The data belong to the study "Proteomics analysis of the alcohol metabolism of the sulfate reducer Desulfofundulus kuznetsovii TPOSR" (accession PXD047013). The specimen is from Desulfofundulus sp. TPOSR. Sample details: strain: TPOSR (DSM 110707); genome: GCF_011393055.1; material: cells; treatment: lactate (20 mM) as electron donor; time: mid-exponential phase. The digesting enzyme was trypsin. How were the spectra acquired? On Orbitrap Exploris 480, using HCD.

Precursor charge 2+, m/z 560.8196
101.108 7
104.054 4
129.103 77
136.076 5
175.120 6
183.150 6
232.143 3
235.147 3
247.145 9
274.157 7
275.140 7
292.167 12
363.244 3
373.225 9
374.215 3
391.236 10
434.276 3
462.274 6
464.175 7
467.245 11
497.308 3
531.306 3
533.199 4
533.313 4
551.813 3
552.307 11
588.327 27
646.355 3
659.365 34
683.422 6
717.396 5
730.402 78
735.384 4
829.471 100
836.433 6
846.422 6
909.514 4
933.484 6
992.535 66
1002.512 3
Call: KYVAAGWLGR
P(correct): 0.99
Mass error: +5.1 ppm; Intensity explained: 70%; Bond coverage: 8 of 9; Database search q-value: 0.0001; Measured neutral mass: 1119.625 Da; Order not shown by the fragments: W7-L8
Matched peaks: y1+ at 175.120 | y2+ at 232.143 | y4+ at 531.306 | y5+ at 588.327 | y6+ at 659.365 | y7+ at 730.402 | y8+ at 829.471 | y9+ at 992.535 | b2+ at 292.167 | b3+ at 391.236 | b4+ at 462.274 | b5+ at 533.313 | b2-H2O+ at 274.157 | b2-NH3+ at 275.140 | b3-H2O+ at 373.225 | a1+ at 101.108 | a3+ at 363.244 | a4+ at 434.276 | p-H2O++ at 551.813 | p-NH3++ at 552.307 | imm Y at 136.076